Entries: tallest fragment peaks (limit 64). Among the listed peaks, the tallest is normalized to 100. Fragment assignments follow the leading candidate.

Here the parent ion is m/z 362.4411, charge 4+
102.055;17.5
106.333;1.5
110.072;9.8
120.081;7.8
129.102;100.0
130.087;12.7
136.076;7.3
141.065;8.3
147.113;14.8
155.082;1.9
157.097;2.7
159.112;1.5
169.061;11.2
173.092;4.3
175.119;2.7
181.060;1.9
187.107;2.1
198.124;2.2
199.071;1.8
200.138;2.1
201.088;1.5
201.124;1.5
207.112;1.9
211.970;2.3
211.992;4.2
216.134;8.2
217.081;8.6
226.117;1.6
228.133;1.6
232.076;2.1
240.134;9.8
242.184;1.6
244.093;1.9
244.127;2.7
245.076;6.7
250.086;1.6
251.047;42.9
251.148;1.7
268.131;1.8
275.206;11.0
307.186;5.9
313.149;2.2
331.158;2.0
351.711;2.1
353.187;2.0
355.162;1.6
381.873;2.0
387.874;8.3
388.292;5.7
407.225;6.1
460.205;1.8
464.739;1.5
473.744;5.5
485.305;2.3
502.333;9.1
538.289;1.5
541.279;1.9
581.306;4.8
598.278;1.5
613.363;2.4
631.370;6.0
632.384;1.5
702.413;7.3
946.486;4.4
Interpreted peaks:
- y1+, 147.113
- y2+, 275.206
- y3+, 388.292
- y4+, 502.333
- y5+, 631.370
- y6+, 702.413
- y6++, 351.711
- y8+, 946.486
- y8++, 473.744
- y10++, 581.306
- y10+++, 387.874
- y1-H2O+, 129.102
- y1-NH3+, 130.087
- y4-NH3+, 485.305
- y5-H2O+, 613.363
- y5-H2O++, 307.186
- y7-H2O++, 407.225
- y8-H2O++, 464.739
- b2-H2O+, 169.061
- b3-H2O+, 268.131
- b4-H2O+, 355.162
- b6-H2O+, 598.278
- a1+, 102.055
- GVS-H2O internal, 226.117
- GVS internal, 244.127
- SKD-H2O internal, 313.149
- SKD internal, 331.158
- SKDE internal, 460.205
Match: EGVSKDEAENLKK - almost certain, 99%
Modified residues: none
Elemental formula: C60H103N17O24
Explained intensity: 61%
Measured neutral mass: 1445.735 Da
Order not shown by the fragments: E1-V3, S4-K5, D6-E7

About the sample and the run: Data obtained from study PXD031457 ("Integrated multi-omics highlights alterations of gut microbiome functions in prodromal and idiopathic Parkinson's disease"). Recorded for this sample: organism: human gut metagenome; material: feces. Enzyme: trypsin. Spectra were acquired on Q Exactive HF.